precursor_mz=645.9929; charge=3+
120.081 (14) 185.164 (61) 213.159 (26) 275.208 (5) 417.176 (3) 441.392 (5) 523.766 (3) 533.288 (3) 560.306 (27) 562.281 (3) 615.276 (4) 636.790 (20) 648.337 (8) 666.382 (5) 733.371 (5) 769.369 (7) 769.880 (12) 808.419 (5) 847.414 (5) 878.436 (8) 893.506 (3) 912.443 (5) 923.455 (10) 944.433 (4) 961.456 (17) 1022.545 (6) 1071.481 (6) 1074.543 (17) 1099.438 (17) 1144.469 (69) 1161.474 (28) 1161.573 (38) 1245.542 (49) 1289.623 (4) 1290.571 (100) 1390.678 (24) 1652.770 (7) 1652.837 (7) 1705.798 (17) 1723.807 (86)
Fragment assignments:
120.08	F immonium
185.16	a2
213.16	b2
275.21	y2
533.29	y4
733.37	y6
769.37	y13++
847.41	y7
944.43	y8-NH3
961.46	y8
1074.54	y9
1161.57	y10
1289.62	y11
1390.68	y12
1652.77	y14
1705.80	y15-H2O
1723.81	y15
Shortlist: {"LVADFTQSLNNAEEEKK": "almost certain"}
Mods: none; Bonds covered: 12 of 16; Neutral mass: 1934.957 Da

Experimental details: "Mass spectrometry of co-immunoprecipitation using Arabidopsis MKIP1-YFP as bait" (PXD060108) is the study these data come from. Source species: Arabidopsis thaliana. Co-immunoprecipitation with anti-YFP beads coupled to shotgun proteomics was used to identify proteins bound to the plastid protein MKIP1 in Arabidopsis lines expressing MKIP1-YFP, with untransformed wild-type (Col-0) plants as controls. Three independent experiments with multiple replicate plants were analysed separately. Sample details: strain: Col-0; extract: anti-YFP co-immunoprecipitate. The protein sample was treated with trypsin for digestion. Spectra from Q Exactive. The peak lists were processed by MaxQuant, which moves fragments of known charge to their 1+ m/z.